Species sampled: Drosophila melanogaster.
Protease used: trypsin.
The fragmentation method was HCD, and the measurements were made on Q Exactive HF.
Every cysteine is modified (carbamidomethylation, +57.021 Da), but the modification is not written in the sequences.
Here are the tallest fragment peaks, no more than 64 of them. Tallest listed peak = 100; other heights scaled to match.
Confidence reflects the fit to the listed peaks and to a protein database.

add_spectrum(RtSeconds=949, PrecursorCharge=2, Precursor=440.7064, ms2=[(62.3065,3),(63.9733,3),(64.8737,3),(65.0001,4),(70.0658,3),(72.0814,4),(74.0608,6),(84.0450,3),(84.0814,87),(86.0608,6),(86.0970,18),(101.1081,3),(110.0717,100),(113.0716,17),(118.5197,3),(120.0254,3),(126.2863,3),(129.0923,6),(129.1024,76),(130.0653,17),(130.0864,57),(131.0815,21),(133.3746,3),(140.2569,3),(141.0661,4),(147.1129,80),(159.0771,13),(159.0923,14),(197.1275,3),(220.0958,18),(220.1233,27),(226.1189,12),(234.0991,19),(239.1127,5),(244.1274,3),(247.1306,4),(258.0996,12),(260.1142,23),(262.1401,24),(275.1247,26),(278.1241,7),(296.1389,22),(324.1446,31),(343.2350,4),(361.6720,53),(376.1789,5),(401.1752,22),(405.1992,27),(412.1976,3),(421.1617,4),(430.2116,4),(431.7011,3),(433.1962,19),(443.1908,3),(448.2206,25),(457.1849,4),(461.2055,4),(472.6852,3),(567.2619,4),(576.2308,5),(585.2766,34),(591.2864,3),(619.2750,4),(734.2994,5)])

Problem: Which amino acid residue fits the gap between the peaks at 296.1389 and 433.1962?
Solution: The spacing comes out at 137.0573. That corresponds to histidine (H), residue mass 137.0589.

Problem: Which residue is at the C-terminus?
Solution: K (lysine).

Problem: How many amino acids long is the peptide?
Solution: 7 residues.

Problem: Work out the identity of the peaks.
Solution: 147.11 = y1+ +K | 262.14 = y2+ +D | 448.22 = y3+ +W | 585.28 = y4+ +H | 361.67 = y5++ +H | 412.20 = y6++ +T | 159.08 = b2+ +GT | 296.14 = b3+ +H | 433.20 = b4+ +H | 619.28 = b5+ +W | 734.30 = b6+ +D | 129.10 = y1-H2O+ | 130.09 = y1-NH3+ | 244.13 = y2-H2O+ | 430.21 = y3-H2O+ | 567.26 = y4-H2O+ | 141.07 = b2-H2O+ | 278.12 = b3-H2O+ | 131.08 = a2+ | 405.20 = a4+ | 431.70 = precursor-H2O++ | 239.11 = int TH | 247.13 = int HH-CO | 275.12 = int HH | 324.14 = int HW | 461.21 = int HHW | 576.23 = int HHWD | 74.06 = imm T | 84.08 = imm K-NH3 | 101.11 = imm K | 110.07 = imm H | 159.09 = imm W

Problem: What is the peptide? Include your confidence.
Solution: GTHHWDK
Confidence in the match: 99%

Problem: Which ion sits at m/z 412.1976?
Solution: The identity of the m/z 412.1976 peak is y6++: the last 6 residues (THHWDK), charge 2+.

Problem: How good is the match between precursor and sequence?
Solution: The mass error is -0.6 ppm, as the calculated m/z is 440.7067.

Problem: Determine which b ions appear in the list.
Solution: b2, b3, b4, b5 and b6.

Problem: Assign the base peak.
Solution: m/z 110.0717 is due to imm H, that is, the immonium ion of histidine.